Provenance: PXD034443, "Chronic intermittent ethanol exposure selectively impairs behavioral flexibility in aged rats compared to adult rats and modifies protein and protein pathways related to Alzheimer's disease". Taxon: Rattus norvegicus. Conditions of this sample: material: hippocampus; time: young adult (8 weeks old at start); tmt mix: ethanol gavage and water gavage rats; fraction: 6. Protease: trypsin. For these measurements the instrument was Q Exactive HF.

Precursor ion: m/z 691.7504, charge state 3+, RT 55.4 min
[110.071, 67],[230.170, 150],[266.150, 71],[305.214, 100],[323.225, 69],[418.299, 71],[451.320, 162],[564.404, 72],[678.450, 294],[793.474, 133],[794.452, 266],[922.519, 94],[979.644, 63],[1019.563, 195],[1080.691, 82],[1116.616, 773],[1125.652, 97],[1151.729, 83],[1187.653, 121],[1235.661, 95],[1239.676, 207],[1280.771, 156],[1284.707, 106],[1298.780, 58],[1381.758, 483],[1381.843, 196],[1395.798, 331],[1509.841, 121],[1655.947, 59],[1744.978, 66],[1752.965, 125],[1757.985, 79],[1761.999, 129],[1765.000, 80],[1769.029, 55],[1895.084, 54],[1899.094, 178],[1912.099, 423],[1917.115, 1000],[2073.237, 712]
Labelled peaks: 451.320 is y1; 564.404 is y2; 678.450 is y3; 793.474 is y4; 922.519 is y5; 1655.947 is y9; 418.299 is b1; 979.644 is b3; 1080.691 is b4; 1151.729 is b5; 1280.771 is b6; 1395.798 is b7; 1509.841 is b8; 2073.237 is precursor; 305.214 is cleaved tag
Sequence: (tmtpro)-LK(tmtpro)ETAEN(deam)NLK(tmtpro)
Reliability: 0.99
Elemental formula: C73[13C]21H160N16[15N]6O28 | Theoretical neutral mass: 2072.2299 Da | Precursor mass error: -0.3 ppm | Explained intensity: 33% | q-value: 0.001 | Protein: Heat shock protein 105 kDa (Hsph1, Q66HA8) | Residues: 125-134 | Protein's organism: Rattus norvegicus | Order not shown by the fragments: K2-E3